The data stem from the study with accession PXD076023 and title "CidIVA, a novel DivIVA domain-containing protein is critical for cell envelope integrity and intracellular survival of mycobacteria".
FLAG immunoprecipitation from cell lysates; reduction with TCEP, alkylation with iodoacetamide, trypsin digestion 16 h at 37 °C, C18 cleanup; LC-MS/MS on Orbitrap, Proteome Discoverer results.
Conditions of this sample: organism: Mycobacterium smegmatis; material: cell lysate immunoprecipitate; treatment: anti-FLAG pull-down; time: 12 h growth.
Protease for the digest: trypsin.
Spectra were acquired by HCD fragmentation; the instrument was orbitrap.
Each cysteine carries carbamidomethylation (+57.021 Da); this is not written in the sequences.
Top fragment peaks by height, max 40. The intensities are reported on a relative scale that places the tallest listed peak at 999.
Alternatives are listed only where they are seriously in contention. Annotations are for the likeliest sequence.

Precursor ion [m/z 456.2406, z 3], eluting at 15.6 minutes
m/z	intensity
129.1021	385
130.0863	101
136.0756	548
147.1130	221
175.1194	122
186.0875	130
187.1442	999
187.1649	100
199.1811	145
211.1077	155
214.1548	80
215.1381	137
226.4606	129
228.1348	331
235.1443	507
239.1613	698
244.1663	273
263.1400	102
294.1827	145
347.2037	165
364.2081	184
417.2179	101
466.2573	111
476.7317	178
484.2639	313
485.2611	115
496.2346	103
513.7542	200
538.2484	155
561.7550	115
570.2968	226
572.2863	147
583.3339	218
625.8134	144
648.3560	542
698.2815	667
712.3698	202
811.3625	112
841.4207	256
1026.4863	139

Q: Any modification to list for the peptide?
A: No reportable modification.

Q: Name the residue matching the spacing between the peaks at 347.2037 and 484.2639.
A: With a residue mass of 137.0589, histidine (H) matches the gap of 137.0602.

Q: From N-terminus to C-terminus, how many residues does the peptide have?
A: 12 amino acid residues.

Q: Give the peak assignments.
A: 175.1194 is y(1), 347.2037 is y(3), 484.2639 is y(4), 583.3339 is y(5), 712.3698 is y(6), 841.4207 is y(7), 1026.4863 is y(9), 513.7542 is y(9)(2+), 570.2968 is y(10)(2+), 228.1348 is b(2), 466.2573 is y(4)-18, 476.7317 is y(8)-17(2+), 625.8134 is y(11)-17(2+), 211.1077 is b(2)-17

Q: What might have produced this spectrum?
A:
* VQLGQEEVHTAR 99%

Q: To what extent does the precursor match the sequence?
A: Theoretical m/z = 456.2406, thus error = -0.1 ppm.